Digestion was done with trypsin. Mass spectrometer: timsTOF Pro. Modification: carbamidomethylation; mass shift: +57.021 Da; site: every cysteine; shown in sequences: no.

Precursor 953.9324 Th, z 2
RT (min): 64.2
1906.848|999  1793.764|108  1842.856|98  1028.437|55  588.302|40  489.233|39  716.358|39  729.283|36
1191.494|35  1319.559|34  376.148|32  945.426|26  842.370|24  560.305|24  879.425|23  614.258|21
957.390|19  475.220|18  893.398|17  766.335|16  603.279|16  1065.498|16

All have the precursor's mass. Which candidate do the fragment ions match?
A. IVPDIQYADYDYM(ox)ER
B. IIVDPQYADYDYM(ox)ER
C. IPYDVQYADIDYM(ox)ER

C. b and y ion matches: 3 for A, 3 for B and 13 for C.

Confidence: confident, 99%
Peak identities: 376.15 int PYD, 475.22 int PYDV, 489.23 b4, 560.31 a5, 588.30 b5, 603.28 int PYDVQ, 614.26 y4, 716.36 b6, 729.28 y5, 766.34 int PYDVQY, 842.37 y6, 879.43 b7, 893.40 y7-CH4SO, 945.43 p-NH3++, 957.39 y7, 1028.44 y8, 1065.50 b9, 1191.49 y9, 1319.56 y10, 1793.76 y14, 1906.85 p